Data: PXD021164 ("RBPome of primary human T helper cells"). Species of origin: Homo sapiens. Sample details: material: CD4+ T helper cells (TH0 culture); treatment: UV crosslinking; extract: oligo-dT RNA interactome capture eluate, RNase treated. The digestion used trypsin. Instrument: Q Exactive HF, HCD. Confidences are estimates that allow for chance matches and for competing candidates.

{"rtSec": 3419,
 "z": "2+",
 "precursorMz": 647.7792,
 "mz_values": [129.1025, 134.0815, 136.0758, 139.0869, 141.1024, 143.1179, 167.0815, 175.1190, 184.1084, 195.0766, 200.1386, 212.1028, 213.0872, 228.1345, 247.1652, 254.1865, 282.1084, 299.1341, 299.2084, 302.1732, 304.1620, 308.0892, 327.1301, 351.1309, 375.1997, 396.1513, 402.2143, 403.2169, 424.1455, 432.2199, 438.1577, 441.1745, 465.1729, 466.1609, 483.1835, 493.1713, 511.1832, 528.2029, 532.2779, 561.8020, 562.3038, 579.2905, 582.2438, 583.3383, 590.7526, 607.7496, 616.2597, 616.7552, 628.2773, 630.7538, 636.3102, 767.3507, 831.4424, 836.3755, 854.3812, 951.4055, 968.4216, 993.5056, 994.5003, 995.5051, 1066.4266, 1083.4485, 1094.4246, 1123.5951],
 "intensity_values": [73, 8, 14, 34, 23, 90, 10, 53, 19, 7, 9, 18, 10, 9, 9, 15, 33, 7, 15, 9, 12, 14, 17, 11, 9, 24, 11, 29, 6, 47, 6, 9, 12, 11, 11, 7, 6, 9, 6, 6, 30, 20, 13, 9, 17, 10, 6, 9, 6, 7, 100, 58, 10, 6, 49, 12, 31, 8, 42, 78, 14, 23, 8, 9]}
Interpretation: (cam)-GPDNSMGFGAER (prob. 0.80); else something unlisted (prob. 0.20)
Observed mass: 1293.544 Da
Assignments:
- y1 +R, 175.12
- y2 +E, 304.16
- y3 +A, 375.20
- y4 +G, 432.22
- y5 +F, 579.29
- y6 +G, 636.31
- y7 +M, 767.35
- y8 +S, 854.38
- y9 +N, 968.42
- y10 +D, 1083.45
- y11²⁺ +P, 590.75
- b2 +(cam)-GP, 212.10
- b3 +D, 327.13
- b4 +N, 441.17
- b5 +S, 528.20
- y8-H2O, 836.38
- y9-NH3, 951.41
- y10-NH3, 1066.43
- y11-NH3²⁺, 582.24
- b4-NH3, 424.15
- b5-NH3, 511.18
- a2, 184.11
- a3, 299.13
- int PD, 213.09